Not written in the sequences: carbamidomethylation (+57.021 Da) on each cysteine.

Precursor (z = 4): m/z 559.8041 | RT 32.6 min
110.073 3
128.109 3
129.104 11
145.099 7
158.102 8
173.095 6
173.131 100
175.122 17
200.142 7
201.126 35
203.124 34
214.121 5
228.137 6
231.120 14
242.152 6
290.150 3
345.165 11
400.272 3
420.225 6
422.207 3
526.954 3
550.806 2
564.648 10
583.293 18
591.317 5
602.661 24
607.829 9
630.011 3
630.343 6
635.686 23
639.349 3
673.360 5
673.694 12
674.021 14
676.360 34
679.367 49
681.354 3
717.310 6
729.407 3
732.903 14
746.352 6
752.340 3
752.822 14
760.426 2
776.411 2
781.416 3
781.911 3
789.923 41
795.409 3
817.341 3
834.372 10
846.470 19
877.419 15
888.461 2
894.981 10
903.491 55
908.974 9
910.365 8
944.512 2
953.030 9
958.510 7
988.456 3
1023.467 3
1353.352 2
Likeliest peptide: TVMVNLNIHNRNTNTNPKR (secure)
Monoisotopic mass: 2235.1655 Da | Mass error: +9.7 ppm | Cleavages seen: 12 of 18 | Residues whose order the peaks leave open: T1-V2, R11-T13, N14-N16, P17-K18
Fragment matches:
110.073 3 imm(H)
128.109 3 none
129.104 11 none
145.099 7 none
158.102 8 none
173.095 6 none
173.131 100 a2
175.122 17 y1
200.142 7 int NL-CO
201.126 35 b2
203.124 34 int VM-CO
214.121 5 int VN
228.137 6 int NL
231.120 14 int VM
242.152 6 none
290.150 3 none
345.165 11 int MVN
400.272 3 y3
420.225 6 none
422.207 3 none
526.954 3 y13(3+)
550.806 2 y9(2+)
564.648 10 y14(3+)
583.293 18 none
591.317 5 none
602.661 24 y15(3+)
607.829 9 y10(2+)
630.011 3 none
630.343 6 none
635.686 23 y16(3+)
639.349 3 none
673.360 5 none
673.694 12 none
674.021 14 none
676.360 34 y11(2+)
679.367 49 y17(3+)
681.354 3 none
717.310 6 none
729.407 3 y6
732.903 14 y12(2+)
746.352 6 none
752.340 3 none
752.822 14 none
760.426 2 none
776.411 2 none
781.416 3 y13-NH3(2+)
781.911 3 y13-NH3(2+) iso1
789.923 41 y13(2+)
795.409 3 none
817.341 3 none
834.372 10 none
846.470 19 y14(2+)
877.419 15 none
888.461 2 none
894.981 10 y15-NH3(2+)
903.491 55 y15(2+)
908.974 9 none
910.365 8 none
944.512 2 y16-NH3(2+)
953.030 9 y16(2+)
958.510 7 none
988.456 3 none
1023.467 3 none
1353.352 2 none

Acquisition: Organism(s): Homo sapiens. enzyme=trypsin. Fragmentation technique: HCD.